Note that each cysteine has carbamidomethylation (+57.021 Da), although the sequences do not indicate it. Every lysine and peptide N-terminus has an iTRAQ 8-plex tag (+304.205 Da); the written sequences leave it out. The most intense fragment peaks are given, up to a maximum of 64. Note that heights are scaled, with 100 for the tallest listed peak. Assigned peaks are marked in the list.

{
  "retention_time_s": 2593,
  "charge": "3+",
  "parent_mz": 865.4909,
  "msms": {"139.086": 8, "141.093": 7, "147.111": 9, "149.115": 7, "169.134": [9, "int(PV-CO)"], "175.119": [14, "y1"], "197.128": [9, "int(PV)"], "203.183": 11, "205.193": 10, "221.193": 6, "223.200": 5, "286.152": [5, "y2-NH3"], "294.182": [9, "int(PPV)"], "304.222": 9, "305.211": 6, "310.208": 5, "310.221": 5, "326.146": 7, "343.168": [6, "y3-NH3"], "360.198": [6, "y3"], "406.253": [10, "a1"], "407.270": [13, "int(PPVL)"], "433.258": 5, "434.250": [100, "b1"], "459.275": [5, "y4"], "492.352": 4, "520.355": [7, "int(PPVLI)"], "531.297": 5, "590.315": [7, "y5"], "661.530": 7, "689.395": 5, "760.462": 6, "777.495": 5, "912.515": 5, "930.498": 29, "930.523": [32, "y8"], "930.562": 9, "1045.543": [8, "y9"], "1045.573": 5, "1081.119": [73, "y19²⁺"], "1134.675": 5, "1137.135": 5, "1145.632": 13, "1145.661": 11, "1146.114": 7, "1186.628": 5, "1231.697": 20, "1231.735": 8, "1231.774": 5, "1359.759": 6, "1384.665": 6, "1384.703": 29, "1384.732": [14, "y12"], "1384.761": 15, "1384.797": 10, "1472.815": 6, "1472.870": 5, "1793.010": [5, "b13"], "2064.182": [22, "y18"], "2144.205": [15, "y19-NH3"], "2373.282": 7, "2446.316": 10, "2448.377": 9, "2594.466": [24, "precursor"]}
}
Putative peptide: EPPVLITRPLEDQLVMVGQR
Assignment confidence: 0.99
Other candidates: n/a
PTMs: only the fixed ones; Elemental formula: C108[13C]7H196N31[15N]O33S; Intensity explained: 52%; Cleavages seen: 10 of 19; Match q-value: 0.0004; Source protein: Myosin binding protein C3 (MYBPC3, A0ABI7YZK1); Location: 449-468; Order taken from the database: P3-R8, P9-E11, L14-V15, G18-Q19

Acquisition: Sample source (organism): Felis catus. Sample conditions: time: 7 days post-infection. The protease used was trypsin. Measured on TripleTOF 5600.